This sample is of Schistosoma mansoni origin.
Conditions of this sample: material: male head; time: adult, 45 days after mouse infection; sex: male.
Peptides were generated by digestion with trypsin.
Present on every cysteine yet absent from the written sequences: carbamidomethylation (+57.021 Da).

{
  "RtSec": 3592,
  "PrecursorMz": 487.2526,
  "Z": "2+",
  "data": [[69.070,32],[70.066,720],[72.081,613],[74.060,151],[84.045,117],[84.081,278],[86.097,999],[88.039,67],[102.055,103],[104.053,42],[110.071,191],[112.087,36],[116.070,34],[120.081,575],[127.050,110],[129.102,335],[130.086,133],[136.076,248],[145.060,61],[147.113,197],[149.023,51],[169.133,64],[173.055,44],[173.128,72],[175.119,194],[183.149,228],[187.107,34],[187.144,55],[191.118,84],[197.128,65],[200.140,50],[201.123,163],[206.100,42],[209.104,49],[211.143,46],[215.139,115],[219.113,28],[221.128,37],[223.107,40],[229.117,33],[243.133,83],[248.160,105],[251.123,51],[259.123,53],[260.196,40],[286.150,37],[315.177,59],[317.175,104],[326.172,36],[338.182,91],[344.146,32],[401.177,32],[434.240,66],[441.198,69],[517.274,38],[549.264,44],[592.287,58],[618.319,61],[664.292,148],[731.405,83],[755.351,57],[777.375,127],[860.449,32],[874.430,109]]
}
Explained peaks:
m/z 86.097: imm L/I
m/z 70.066: imm P
m/z 72.081: imm V
m/z 129.102: y1-H2O
m/z 84.081: imm K-NH3
m/z 183.149: int(PI-CO)
m/z 147.113: y1
m/z 201.123: int(ID-CO)
m/z 74.060: imm T
m/z 664.292: y5
m/z 130.086: y1-NH3
m/z 777.375: y6
m/z 874.430: y7
m/z 248.160: y2
m/z 441.198: int(PIDD)
m/z 88.039: imm D
m/z 434.240: y3
m/z 197.128: b2
m/z 169.133: a2
m/z 211.143: int(PI)
m/z 549.264: y4
m/z 326.172: int(PID)
m/z 229.117: int(ID)
m/z 344.146: int(IDD)
Possible identities:
1) VPIDDWTK (confident)
Modified residues: none
Elemental formula: C45H68N10O14
Calculated mass: 972.4916 Da
Precursor error: -1.0 ppm
Explained intensity: 59%
Backbone bonds with an ion: 7 of 7
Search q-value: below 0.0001
From protein: Usp domain-containing protein (A0A5K4FGW4)
Order taken from the database: none